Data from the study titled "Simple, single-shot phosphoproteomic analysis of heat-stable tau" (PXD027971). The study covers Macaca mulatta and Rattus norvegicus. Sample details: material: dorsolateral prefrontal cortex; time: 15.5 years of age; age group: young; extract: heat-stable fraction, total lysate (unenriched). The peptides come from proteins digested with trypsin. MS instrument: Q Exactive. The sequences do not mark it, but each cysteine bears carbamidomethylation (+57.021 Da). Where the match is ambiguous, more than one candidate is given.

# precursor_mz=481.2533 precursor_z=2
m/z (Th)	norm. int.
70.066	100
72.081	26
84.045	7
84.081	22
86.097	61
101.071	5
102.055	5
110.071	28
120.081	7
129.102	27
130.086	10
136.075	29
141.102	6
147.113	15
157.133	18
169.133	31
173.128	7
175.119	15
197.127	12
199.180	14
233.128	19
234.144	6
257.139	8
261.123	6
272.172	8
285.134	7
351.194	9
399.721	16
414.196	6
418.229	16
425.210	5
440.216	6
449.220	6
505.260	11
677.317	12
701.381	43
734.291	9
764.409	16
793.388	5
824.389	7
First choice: YPPVSPSSK [99%]
Elemental formula: C44H68N10O14
Share of listed intensity explained: 59%
Observed mass: 960.492 Da
Fragment assignments:
70.066 imm(P)
72.081 imm(V)
84.081 imm(K-NH3)
129.102 y1-H2O+
130.086 y1-NH3+
136.075 imm(Y)
147.113 y1+
169.133 internal PV-CO
197.127 internal PV
233.128 a2+
234.144 y2+
261.123 b2+
351.194 y7++
399.721 y8++
418.229 y4+
505.260 y5+
701.381 y7+